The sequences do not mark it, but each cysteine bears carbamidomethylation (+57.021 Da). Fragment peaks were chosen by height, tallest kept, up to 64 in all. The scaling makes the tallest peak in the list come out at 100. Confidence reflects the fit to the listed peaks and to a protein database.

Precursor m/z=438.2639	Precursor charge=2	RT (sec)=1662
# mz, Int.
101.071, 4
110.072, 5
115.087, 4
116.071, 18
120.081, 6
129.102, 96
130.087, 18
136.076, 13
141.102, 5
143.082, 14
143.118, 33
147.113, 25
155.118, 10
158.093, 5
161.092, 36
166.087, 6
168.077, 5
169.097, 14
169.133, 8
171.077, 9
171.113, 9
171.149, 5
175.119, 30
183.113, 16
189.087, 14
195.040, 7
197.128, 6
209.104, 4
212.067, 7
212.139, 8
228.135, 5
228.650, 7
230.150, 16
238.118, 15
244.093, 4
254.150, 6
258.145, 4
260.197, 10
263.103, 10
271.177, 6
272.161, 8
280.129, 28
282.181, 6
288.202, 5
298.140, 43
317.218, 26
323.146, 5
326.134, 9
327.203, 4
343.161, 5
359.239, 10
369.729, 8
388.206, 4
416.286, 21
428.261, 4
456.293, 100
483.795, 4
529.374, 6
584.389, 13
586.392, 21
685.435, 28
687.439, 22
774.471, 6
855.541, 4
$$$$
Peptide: TSTGIVGLK (almost certain, 99%)
Mods: none | Elemental formula: C38H70N10O13 | Calculated mass: 874.5124 Da | Bonds covered: 8 of 8 | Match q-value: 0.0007 | From protein: Uncharacterized protein (PHATRDRAFT_49313, B7GA70) | Observed mass: 874.513 Da | Order not fixed by the main ion series: none
Peak identities: 129.10 (y1-H2O) | 161.09 (a2) | 317.22 (y3) | 147.11 (y1) | 687.44 (y7) | 416.29 (y4) | 586.39 (y6) | 130.09 (y1-NH3) | 189.09 (b2) | 260.20 (y2) | 171.08 (b2-H2O) | 272.16 (internal TGI) | 774.47 (y8) | 529.37 (y5) | 254.15 (internal TGI-H2O) | 327.20 (internal GIVG)

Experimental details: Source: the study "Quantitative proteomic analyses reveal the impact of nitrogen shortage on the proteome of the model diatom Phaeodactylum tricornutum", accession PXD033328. The sample analysed here came from Phaeodactylum tricornutum. Sample details: strain: Pt1 CCMP2561; material: cells; time: 7 days. The protease used was trypsin. Spectra were recorded on Q Exactive HF using HCD fragmentation.